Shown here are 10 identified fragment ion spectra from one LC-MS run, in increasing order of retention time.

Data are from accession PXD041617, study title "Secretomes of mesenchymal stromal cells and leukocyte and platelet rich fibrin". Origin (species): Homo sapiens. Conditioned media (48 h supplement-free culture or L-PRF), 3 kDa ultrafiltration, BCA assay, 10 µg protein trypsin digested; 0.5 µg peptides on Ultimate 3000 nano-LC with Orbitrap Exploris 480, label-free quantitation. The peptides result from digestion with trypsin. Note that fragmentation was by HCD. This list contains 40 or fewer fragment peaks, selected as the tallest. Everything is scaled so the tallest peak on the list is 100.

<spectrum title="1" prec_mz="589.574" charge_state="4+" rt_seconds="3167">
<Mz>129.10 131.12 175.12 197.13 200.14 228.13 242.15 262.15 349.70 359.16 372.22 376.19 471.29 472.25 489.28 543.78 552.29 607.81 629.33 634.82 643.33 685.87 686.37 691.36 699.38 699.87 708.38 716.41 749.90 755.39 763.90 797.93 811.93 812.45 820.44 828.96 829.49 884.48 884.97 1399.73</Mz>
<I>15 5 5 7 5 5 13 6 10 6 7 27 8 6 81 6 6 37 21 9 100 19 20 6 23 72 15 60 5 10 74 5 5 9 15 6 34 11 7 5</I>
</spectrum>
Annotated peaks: 175.12 y1 +R, 262.15 y2 +S, 376.19 y3 +N, 489.28 y4 +L, 716.41 y6 +QV, 829.49 y7 +L, 372.22 b4, 471.29 b5 +V, 543.78 b10(2+), 607.81 b11(2+) +Q, 643.33 b12(2+) +A, 699.87 b13(2+) +L, 763.90 b14(2+) +Q, 820.44 b15(2+) +L, 884.48 b16(2+) +Q, 359.16 y3-NH3, 472.25 y4-NH3, 699.38 y6-NH3, 349.70 y6-H2O(2+), 634.82 b12-NH3(2+), 691.36 b13-NH3(2+), 755.39 b14-NH3(2+), 811.93 b15-NH3(2+), 200.14 int QV-CO, 228.13 int QV, 242.15 int LQ
Best candidate: KGSVVTNERDQALQLQVLNSR
How sure: 99%
Chemical formula: C98H171N33O34
Calculated mass: 2354.2666 Da
Backbone bonds with an ion: 13 of 20
Measured neutral mass: 2354.267 Da
Residues whose order the peaks leave open: K1-V4, T6-D10

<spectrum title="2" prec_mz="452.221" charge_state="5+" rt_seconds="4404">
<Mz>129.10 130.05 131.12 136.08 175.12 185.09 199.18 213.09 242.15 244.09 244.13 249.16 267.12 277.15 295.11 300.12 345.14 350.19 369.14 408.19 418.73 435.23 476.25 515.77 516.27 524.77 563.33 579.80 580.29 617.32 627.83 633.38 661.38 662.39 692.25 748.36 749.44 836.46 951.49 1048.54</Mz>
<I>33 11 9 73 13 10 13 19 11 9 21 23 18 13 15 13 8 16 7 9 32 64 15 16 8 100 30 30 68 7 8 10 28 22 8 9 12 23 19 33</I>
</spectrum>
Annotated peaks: 175.12 y1 +R, 435.23 y3 +PY, 563.33 y4 +K, 662.39 y5 +V, 749.44 y6 +S, 836.46 y7 +S, 418.73 y7(2+), 951.49 y8 +D, 476.25 y8(2+), 1048.54 y9 +P, 524.77 y9(2+), 350.19 y9(3+), 244.09 b3 +GGE, 345.14 b4 +T, 692.25 b7 +SEM, 515.77 y9-H2O(2+), 516.27 y9-NH3(2+), 579.80 y10-H2O(2+), 580.29 y10-NH3(2+), 185.09 int PD-CO, 213.09 int PD, 242.15 int IQ, 249.16 int YL-CO, 267.12 int MY-CO, 277.15 int YL, 295.11 int MY, 300.12 int PDS, 408.19 int MYL, 136.08 imm. Y
Best candidate: GGETSEMYLIQPDSSVKPYR
How sure: 99%
Chemical formula: C98H153N25O34S
Calculated mass: 2256.0732 Da
Backbone bonds with an ion: 11 of 19
Measured neutral mass: 2256.069 Da
Residues whose order the peaks leave open: G1-E3, S5-M7, Y8-Q11, P18-Y19

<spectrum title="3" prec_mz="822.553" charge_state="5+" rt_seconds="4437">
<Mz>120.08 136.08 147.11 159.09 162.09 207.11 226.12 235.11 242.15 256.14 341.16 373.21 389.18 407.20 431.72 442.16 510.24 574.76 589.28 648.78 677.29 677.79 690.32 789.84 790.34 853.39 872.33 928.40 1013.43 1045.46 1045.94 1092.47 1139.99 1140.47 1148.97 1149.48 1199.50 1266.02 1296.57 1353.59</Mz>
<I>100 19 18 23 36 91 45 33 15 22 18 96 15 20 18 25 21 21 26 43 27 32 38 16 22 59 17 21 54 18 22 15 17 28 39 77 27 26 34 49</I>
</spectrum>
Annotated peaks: 147.11 y1 +K, 373.21 y3 +PE, 589.28 y5 +TD, 690.32 y6 +T, 853.39 y7 +Y, 1013.43 y8 +C[Carbamidomethyl], 1199.50 y9 +W, 1296.57 y10 +P, 648.78 y10(2+), 1353.59 y11 +G, 677.29 y11(2+), 789.84 y13(2+) +PQ, 235.11 b2 +FS, 1045.46 b18(2+), 1266.02 b22(2+), 1140.47 b29(3+), 207.11 a2, 226.12 int PQ, 341.16 int GPW, 407.20 int PATH, 442.16 int PDND, 120.08 imm. F, 136.08 imm. Y, 159.09 imm. W, 677.79 y11(2+) iso1, 790.34 y13(2+) iso1
Best candidate: FSPATHPSEGLEENYC[Carbamidomethyl]RNPDNDPQGPWC[Carbamidomethyl]YTTDPEK
How sure: 90%
Chemical formula: C176H250N48O63S2
Calculated mass: 4107.7276 Da
Backbone bonds with an ion: 12 of 34
Measured neutral mass: 4107.729 Da
Residues whose order the peaks leave open: F1-S2, P3-N18, P19-D22, P23-Q24, T31-D32, P33-E34

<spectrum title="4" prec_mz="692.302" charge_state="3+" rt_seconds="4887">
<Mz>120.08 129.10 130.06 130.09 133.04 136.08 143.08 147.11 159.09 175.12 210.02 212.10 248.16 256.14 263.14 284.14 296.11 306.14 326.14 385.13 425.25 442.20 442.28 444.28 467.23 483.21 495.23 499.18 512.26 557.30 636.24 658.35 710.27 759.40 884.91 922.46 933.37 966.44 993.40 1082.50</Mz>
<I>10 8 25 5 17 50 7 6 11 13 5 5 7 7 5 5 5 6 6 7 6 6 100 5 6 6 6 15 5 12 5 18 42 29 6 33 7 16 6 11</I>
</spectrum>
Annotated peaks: 175.12 y1 +R, 442.28 y4 +PAV, 557.30 y5 +D, 658.35 y6 +T, 759.40 y7 +T, 922.46 y8 +Y, 1082.50 y9 +C[Carbamidomethyl], 212.10 b2 +NP, 499.18 b5 +DGD, 710.27 b8 +PGG, 993.40 b10 +PW, 425.25 y4-NH3, 256.14 int PW-CO, 284.14 int PW, 385.13 int PDGD, 495.23 int PGGPW, 133.04 imm. C(cam), 136.08 imm. Y, 159.09 imm. W
Best candidate: NPDGDPGGPWC[Carbamidomethyl]YTTDPAVR
How sure: 99%
Chemical formula: C89H127N25O31S
Calculated mass: 2073.8851 Da
Backbone bonds with an ion: 10 of 18
Measured neutral mass: 2073.884 Da
Residues whose order the peaks leave open: N1-P2, D3-D5, P6-G8, P9-W10, P16-V18

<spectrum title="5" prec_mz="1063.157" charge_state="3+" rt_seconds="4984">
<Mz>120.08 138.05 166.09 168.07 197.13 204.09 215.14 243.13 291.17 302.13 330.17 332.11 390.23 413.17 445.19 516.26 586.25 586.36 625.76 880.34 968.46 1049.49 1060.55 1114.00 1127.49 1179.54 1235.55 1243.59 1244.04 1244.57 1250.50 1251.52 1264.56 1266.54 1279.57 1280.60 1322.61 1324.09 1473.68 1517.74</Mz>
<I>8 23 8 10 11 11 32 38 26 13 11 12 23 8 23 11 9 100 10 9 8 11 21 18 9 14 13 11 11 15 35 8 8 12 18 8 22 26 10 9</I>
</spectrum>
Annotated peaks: 291.17 y3 +SGK, 390.23 y4 +V, 586.36 y6 +PV, 1060.55 y10, 1517.74 y14, 1049.49 y18(2+), 1114.00 y19(2+) +E, 1179.54 y20(2+) +M, 1243.59 y21(2+) +Q, 1322.61 y23(2+) +SA, 243.13 b2 +LE, 330.17 b3 +S, 445.19 b4 +D, 215.14 a2, 197.13 int PV, 302.13 int SDV, 332.11 int ESD
Best candidate: LESDVSAQMEYC[Carbamidomethyl]RTPC[Carbamidomethyl]TVSC[Carbamidomethyl]NIPVVSGK
How sure: 90%
Chemical formula: C131H215N37O47S4
Calculated mass: 3186.4454 Da
Backbone bonds with an ion: 13 of 27
Measured neutral mass: 3186.449 Da
Residues whose order the peaks leave open: L1-E2, S6-A7, Y11-T14, P15-V18, S19-I22, P23-V24, S26-K28

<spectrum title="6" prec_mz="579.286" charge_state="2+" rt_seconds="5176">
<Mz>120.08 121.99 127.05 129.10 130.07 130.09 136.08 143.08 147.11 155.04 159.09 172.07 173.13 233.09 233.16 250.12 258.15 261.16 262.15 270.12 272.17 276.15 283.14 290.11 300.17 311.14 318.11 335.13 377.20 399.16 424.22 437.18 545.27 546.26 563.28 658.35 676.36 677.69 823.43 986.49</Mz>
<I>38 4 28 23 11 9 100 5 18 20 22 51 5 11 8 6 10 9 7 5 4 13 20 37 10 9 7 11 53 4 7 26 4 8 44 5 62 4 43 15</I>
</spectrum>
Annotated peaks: 147.11 y1 +K, 276.15 y2 +E, 377.20 y3 +T, 563.28 y4 +W, 676.36 y5 +L, 823.43 y6 +F, 986.49 y7 +Y, 172.07 b2 +GN, 335.13 b3 +Y, 129.10 y1-H2O, 130.09 y1-NH3, 258.15 y2-H2O, 545.27 y4-H2O, 546.26 y4-NH3, 658.35 y5-H2O, 155.04 b2-NH3, 318.11 b3-NH3, 233.16 int FL-CO, 261.16 int FL, 272.17 int LW-CO, 283.14 int YF-CO, 300.17 int LW, 311.14 int YF, 424.22 int YFL, 120.08 imm. F, 136.08 imm. Y, 159.09 imm. W
Best candidate: GNYFLWTEK
How sure: 99%
Chemical formula: C56H76N12O15
Calculated mass: 1156.5553 Da
Backbone bonds with an ion: 7 of 8
Measured neutral mass: 1156.557 Da
Residues whose order the peaks leave open: G1-N2

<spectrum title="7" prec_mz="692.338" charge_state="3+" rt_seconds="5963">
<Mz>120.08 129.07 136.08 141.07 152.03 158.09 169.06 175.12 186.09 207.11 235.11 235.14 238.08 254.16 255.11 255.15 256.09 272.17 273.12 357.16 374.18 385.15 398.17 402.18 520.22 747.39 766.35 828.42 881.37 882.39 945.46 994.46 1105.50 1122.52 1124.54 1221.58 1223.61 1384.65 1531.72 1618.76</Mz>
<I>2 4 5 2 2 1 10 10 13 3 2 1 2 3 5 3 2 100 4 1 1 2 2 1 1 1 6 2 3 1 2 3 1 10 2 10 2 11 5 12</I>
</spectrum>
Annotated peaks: 175.12 y1 +R, 272.17 y2 +P, 828.42 y13(2+), 945.46 y15(2+) +SF, 186.09 b2 +GQ, 273.12 b3 +S, 254.16 y2-H2O, 255.15 y2-NH3, 169.06 b2-NH3, 255.11 b3-H2O, 256.09 b3-NH3, 402.18 b4-H2O, 158.09 a2, 207.11 int SF-CO, 235.11 int SF, 398.17 int SFY, 120.08 imm. F, 136.08 imm. Y
Best candidate: GQSFYVQIDFSRPYDPR
How sure: 90%
Chemical formula: C95H135N25O28
Calculated mass: 2073.9908 Da
Backbone bonds with an ion: 5 of 16
Measured neutral mass: 2073.992 Da
Residues whose order the peaks leave open: G1-Q2, Y5-D15

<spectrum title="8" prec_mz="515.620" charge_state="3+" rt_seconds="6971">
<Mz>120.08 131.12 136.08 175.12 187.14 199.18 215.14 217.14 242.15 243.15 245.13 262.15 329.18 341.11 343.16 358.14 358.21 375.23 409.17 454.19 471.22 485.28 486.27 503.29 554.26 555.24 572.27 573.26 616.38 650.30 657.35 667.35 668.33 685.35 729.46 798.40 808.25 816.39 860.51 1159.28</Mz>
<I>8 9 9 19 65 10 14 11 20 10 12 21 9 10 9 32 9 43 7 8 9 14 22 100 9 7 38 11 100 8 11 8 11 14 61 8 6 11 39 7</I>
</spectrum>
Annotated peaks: 175.12 y1 +R, 262.15 y2 +S, 375.23 y3 +L, 503.29 y4 +Q, 616.38 y5 +L, 729.46 y6 +L, 860.51 y7 +M, 215.14 b2 +TI, 572.27 b5 +QND, 685.35 b6 +I, 816.39 b7 +M, 245.13 y2-NH3, 358.21 y3-NH3, 485.28 y4-H2O, 486.27 y4-NH3, 243.15 y4-H2O(2+), 657.35 y11-NH3(2+), 554.26 b5-H2O, 555.24 b5-NH3, 187.14 a2, 242.15 int IQ, 343.16 int NDI, 358.14 int QND, 471.22 int IQND
Best candidate: TIQNDIMLLQLSR
How sure: 99%
Chemical formula: C66H117N19O21S
Calculated mass: 1543.8392 Da
Backbone bonds with an ion: 9 of 12
Measured neutral mass: 1543.838 Da
Residues whose order the peaks leave open: T1-I2, Q3-D5

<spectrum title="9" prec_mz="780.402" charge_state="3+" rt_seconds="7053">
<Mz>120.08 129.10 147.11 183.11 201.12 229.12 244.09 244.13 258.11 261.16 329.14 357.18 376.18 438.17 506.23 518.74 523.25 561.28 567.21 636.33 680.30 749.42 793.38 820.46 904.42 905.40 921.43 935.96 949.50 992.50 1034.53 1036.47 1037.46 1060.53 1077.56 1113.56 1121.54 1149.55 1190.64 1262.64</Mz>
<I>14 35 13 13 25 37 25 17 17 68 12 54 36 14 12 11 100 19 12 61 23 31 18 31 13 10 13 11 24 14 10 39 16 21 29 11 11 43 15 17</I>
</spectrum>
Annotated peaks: 147.11 y1 +K, 261.16 y2 +N, 376.18 y3 +D, 523.25 y4 +F, 636.33 y5 +I, 749.42 y6 +L, 820.46 y7 +A, 949.50 y8 +E, 1077.56 y9 +Q, 1190.64 y10 +I, 1113.56 y19(2+), 229.12 b2 +ID, 357.18 b3 +Q, 1036.47 b9, 518.74 b9(2+), 1149.55 b10 +L, 1262.64 b11 +I, 129.10 y1-H2O, 244.13 y2-NH3, 506.23 y4-NH3, 1060.53 y9-NH3, 201.12 a2, 244.09 int DQ, 258.11 int QE, 438.17 int GDHQ, 120.08 imm. F
Best candidate: IDQLEGDHQLIQEALIFDNK
How sure: 98%
Chemical formula: C103H163N27O35
Calculated mass: 2338.1805 Da
Backbone bonds with an ion: 14 of 19
Measured neutral mass: 2338.184 Da
Residues whose order the peaks leave open: L4-Q9

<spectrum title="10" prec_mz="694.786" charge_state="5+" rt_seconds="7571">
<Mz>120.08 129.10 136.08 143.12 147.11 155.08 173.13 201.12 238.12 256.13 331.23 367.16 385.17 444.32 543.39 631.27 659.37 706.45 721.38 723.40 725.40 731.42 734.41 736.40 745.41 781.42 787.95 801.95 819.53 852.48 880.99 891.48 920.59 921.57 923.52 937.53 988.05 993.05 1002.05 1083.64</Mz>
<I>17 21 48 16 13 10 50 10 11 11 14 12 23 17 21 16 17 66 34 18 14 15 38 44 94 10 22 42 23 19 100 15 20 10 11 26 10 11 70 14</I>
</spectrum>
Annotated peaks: 147.11 y1 +K, 331.23 y3 +AL, 444.32 y4 +I, 543.39 y5 +V, 706.45 y6 +Y, 819.53 y7 +I, 920.59 y8 +T, 1083.64 y9 +Y, 734.41 y13(2+), 659.37 b12(2+), 745.41 b14(2+) +AT, 801.95 b15(2+) +I, 852.48 b16(2+) +T, 880.99 b17(2+) +G, 937.53 b18(2+) +L, 1002.05 b19(2+) +E, 129.10 y1-H2O, 725.40 y13-H2O(2+), 736.40 b14-H2O(2+), 993.05 b19-H2O(2+), 201.12 a2, 155.08 int PG, 238.12 int PGT-H2O, 256.13 int PGT, 385.17 int EPGT, 136.08 imm. Y
Best candidate: EVVPRPRPGVTEATITGLEPGTEYTIYVIALK
How sure: 90%
Chemical formula: C158H257N39O48
Calculated mass: 3468.8868 Da
Backbone bonds with an ion: 15 of 31
Measured neutral mass: 3468.894 Da
Residues whose order the peaks leave open: E1-E12, A13-T14, P20-E23, A30-L31